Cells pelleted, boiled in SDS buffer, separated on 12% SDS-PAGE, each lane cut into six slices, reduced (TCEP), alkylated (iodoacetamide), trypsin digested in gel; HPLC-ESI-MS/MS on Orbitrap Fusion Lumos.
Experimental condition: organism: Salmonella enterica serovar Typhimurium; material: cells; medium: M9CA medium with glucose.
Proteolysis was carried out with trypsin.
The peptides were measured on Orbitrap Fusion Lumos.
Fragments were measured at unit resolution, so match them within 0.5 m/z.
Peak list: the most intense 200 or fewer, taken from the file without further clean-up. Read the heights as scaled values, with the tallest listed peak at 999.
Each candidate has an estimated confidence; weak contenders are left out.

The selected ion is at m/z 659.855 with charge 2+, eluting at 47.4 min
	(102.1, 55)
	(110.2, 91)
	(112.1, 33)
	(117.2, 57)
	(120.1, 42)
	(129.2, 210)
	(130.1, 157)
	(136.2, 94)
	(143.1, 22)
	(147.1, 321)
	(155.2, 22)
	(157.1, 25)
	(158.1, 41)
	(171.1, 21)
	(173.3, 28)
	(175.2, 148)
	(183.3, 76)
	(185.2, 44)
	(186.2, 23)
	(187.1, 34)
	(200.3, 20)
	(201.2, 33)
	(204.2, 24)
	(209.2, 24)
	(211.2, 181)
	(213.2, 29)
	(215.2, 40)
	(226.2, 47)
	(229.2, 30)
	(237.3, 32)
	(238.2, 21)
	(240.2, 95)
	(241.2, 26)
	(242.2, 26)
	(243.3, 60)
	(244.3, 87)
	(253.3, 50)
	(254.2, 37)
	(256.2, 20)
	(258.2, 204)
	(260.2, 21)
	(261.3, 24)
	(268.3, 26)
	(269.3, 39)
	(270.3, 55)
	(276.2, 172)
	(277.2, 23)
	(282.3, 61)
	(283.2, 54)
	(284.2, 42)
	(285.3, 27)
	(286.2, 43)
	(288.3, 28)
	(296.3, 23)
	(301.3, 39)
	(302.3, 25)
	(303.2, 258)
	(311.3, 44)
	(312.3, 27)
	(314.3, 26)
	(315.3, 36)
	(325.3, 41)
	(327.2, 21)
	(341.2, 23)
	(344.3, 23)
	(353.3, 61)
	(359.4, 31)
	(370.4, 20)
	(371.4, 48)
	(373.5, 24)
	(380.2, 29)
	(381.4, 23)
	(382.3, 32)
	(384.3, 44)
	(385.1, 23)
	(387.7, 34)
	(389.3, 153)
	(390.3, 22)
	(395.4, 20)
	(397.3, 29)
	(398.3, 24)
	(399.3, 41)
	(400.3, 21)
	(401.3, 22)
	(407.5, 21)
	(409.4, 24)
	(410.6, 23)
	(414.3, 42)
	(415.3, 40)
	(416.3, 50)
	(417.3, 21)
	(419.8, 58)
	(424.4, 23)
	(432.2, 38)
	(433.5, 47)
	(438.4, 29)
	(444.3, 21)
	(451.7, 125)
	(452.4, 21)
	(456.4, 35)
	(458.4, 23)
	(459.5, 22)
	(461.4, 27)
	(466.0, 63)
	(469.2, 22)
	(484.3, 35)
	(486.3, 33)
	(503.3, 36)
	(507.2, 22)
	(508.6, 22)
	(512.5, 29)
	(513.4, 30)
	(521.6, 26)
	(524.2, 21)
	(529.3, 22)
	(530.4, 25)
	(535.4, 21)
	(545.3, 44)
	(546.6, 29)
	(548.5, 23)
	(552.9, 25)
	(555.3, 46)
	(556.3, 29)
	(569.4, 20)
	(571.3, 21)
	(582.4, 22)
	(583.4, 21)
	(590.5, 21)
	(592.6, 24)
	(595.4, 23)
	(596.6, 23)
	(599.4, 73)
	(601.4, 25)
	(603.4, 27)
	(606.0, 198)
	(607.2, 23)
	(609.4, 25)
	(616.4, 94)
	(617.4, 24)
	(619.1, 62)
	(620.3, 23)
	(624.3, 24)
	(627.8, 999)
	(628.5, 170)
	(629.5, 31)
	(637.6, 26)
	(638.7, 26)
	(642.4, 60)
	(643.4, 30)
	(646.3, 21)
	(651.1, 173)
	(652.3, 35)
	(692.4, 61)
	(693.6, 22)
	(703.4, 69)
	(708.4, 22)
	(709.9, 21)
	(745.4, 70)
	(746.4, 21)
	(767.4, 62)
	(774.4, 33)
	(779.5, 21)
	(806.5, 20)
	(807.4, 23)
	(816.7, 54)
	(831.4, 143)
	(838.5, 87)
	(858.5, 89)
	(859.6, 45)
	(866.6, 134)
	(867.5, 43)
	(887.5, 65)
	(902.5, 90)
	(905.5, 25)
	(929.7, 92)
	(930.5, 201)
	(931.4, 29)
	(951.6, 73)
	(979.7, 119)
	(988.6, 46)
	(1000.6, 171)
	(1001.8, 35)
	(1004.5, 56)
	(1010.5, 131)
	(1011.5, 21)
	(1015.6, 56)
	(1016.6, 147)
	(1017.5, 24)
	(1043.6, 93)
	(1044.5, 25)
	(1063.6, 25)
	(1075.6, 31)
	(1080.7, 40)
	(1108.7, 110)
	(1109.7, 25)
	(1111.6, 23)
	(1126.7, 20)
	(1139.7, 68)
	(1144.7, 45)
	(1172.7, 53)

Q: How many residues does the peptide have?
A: 11 amino acid residues.

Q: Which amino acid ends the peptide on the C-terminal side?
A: Residue: lysine (K).

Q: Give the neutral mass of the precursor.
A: The m/z less the proton mass (1.00728), all multiplied by 2, is 1317.695 Da.

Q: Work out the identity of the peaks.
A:
- 129.2: y1-H2O
- 147.1: y1
- 258.2: y2-H2O
- 270.3: b2
- 276.2: y2
- 389.3: y3
- 390.3: y3 13C
- 399.3: b3
- 484.3: a4
- 512.5: b4
- 609.4: b5-H2O
- 651.1: prec-H2O²⁺
- 692.4: y6
- 693.6: y6 13C
- 774.4: b6
- 807.4: y7
- 831.4: b7
- 902.5: y8-H2O or a8
- 930.5: b8
- 931.4: b8 13C
- 1043.6: b9
- 1044.5: b9 13C
- 1172.7: b10

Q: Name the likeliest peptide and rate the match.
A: LRELDM[Oxidation]GVLEK (prob. 0.99)